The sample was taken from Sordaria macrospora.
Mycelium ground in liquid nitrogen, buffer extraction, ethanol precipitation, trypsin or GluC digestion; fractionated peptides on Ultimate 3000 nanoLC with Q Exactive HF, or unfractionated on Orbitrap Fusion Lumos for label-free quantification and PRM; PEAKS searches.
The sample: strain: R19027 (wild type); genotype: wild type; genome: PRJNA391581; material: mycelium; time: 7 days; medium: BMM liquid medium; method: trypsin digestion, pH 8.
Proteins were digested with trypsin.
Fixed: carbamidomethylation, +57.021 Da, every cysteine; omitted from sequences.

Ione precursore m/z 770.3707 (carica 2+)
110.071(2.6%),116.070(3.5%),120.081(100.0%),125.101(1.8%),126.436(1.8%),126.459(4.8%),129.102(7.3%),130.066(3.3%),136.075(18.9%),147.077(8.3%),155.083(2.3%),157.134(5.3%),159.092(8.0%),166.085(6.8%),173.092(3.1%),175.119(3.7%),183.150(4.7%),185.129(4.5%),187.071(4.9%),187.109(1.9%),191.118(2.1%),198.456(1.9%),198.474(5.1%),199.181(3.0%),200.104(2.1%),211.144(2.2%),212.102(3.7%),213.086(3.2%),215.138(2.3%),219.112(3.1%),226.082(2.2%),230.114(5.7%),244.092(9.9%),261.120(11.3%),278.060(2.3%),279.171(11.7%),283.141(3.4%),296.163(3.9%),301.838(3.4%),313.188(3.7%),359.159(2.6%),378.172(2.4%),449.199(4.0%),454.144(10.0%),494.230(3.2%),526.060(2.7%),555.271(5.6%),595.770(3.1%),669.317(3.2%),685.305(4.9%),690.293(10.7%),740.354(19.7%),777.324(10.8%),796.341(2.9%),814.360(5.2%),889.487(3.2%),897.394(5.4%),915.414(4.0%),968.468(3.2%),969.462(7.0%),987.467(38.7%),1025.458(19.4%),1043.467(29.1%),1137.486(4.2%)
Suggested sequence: QALGEGEETQFAIF [secure]
PTMs: none
Bonds covered: 7 of 13
Protein match: Uncharacterized protein (SMACR_03263, A0A8S9A4U6)
Residues: 134-147
Termini: one end was not made by the enzyme
Fragment ions:
120.08	imm F
157.13	internal AL-CO
166.09	y1
185.13	internal AL
187.07	internal GE
191.12	internal FA-CO
200.10	b2
212.10	internal TQ-H2O
219.11	internal FA
226.08	internal GEG-H2O
230.11	internal TQ
244.09	internal GEG
279.17	y2
296.16	b3-NH3
313.19	b3
359.16	internal ETQ
796.34	b8-H2O
814.36	b8
897.39	b9-H2O
915.41	b9
1025.46	b10-H2O
1043.47	b10